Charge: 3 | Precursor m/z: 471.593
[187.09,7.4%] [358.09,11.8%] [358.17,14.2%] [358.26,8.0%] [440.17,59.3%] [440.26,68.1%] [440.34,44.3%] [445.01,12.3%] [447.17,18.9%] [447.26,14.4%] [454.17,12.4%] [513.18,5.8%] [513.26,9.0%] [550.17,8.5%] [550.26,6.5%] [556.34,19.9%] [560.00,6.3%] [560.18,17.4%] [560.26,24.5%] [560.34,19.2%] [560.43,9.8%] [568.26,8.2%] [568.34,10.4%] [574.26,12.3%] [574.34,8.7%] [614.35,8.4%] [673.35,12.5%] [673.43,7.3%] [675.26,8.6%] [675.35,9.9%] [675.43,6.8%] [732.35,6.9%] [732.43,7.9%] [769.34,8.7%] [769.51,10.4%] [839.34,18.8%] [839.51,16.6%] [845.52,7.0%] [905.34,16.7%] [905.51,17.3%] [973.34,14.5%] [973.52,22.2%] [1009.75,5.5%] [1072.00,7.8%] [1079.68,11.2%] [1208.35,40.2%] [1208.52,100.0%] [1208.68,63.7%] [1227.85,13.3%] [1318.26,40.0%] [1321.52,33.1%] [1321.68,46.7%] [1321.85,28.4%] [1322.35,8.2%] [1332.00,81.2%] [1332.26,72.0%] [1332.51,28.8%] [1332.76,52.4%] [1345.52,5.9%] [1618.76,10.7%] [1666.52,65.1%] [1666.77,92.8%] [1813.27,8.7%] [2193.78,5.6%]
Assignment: GQFQLTGIQPAPR
ID confidence: 0.80
Marked peaks:
358.17,b7-H2O++ or b7-NH3++
440.26,y4
550.17,y5-H2O
556.34,b5-H2O
568.34,y5
574.26,b5
614.35,y11++
675.35,b6
732.43,b7
839.34,y8
845.52,b8
973.52,b9
1227.85,y11

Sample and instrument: The study's record names Mycoplasmoides genitalium G37 and Mycoplasma mycoides subsp. capri str. GM12. Sample conditions: strain: JCVI-Syn3A; material: membrane-enriched cell fraction; genotype: synthetic minimal genome; medium: SP4 medium with 3 mg/mL maltose; time: stationary phase; extract: trypsin/Lys-C digest, C18 cleanup. Digest: trypsin. Run on LTQ Orbitrap Velos Pro. The fragment scans are low resolution (about ±0.5 m/z).